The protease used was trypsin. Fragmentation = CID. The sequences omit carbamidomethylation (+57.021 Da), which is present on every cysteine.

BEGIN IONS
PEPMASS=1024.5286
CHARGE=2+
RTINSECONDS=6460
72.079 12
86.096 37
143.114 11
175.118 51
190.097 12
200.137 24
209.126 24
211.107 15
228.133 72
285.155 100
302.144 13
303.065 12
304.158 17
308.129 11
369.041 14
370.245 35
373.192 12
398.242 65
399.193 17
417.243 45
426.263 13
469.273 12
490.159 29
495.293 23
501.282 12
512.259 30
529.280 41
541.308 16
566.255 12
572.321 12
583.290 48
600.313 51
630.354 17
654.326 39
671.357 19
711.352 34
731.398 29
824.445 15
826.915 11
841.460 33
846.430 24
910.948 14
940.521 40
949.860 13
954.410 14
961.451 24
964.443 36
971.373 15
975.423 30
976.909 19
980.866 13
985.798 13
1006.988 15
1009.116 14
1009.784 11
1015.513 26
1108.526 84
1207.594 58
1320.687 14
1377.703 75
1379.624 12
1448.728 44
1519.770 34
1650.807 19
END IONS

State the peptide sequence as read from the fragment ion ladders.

Neutral mass 2047.043 Da (precursor m/z 1024.5286, 2+).

y ions: C-terminus first, starting mass water plus a proton (19.018):
y1 175.118: +156.100 = R
y2 304.158: +129.040 = E
y3 417.243: +113.085 = L/I
y ion 630.354: +213.111 = a gap (could be G + R, or N + V, in either order)
y ion 731.398: +101.044 = T
y ion 846.430: +115.032 = D
y ion 961.451: +115.021 = D
y ion 1108.526: +147.075 = F
y ion 1207.594: +99.068 = V
y ion 1320.687: +113.093 = L/I
y ion 1377.703: +57.016 = G
y ion 1448.728: +71.025 = A
y ion 1519.770: +71.042 = A
y ion 1650.807: +131.037 = M
Subtracting the last y ion from MH+: 397.24 = a gap that this step does not resolve

b ladder, starting at 1.007 for a proton, read from the N-terminus:
b2 228.133: +227.126 = a gap (could be A + R, or L/I + N, or Q + V, in either order)
b3 285.155: +57.022 = G
b4 398.242: +113.087 = L/I
b5 529.280: +131.038 = M
b6 600.313: +71.033 = A
b7 671.357: +71.044 = A
b9 841.460: +170.103 = a gap (could be A + V, or G + L/I, in either order)
b10 940.521: +99.061 = V

That gives [227.126]GLMAAGLVFDDT[213.111]LER; these steps do not settle the rest. L is written for L/I.

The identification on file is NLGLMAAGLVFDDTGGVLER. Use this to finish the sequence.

NL accounts for the 227.126 gap (calc. 227.127).
GGV accounts for the 213.111 gap (calc. 213.111).
The whole peptide comes to 2047.041 Da, against 2047.043 measured.

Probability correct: 0.99
Peak assignments:
72.079 imm(V)
86.096 imm(L/I)
175.118 y1+
200.137 a2+
211.107 b2-NH3+
228.133 b2+
285.155 b3+
304.158 y2+
370.245 a4+
373.192 GLMA internal
398.242 b4+
417.243 y3+
501.282 a5+
512.259 b5-NH3+
529.280 b5+
572.321 a6+
583.290 b6-NH3+
600.313 b6+
630.354 y6+
654.326 b7-NH3+
671.357 b7+
711.352 b8-NH3+
731.398 y7+
824.445 b9-NH3+
841.460 b9+
846.430 y8+
910.948 y18++
940.521 b10+
961.451 y9+
1015.513 prec-H2O++
1108.526 y10+
1207.594 y11+
1320.687 y12+
1377.703 y13+
1448.728 y14+
1519.770 y15+
1650.807 y16+